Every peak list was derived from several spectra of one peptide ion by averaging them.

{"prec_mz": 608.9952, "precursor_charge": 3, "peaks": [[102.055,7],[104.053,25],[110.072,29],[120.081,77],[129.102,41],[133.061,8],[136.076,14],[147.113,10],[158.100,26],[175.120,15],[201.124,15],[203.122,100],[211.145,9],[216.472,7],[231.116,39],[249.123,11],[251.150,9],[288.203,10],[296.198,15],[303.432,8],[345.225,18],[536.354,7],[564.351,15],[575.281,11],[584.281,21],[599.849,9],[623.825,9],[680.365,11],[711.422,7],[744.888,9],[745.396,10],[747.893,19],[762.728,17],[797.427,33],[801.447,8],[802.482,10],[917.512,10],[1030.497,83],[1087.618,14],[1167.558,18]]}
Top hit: MVVTLIHP(+28.03)IAM(+15.99)DDGLR (confidence 90%)
Elemental formula: C80H137N21O23S2 | Residues whose order the peaks leave open: M1-V2, V3-M11
Fragment assignments:
203.122 → a2
231.116 → b2
110.072 → Imm-H
104.053 → Imm-M
345.225 → y3
175.120 → y1
575.281 → y5
288.203 → y2

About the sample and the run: The sample under study is from Escherichia coli. Peptide fragmentation: HCD.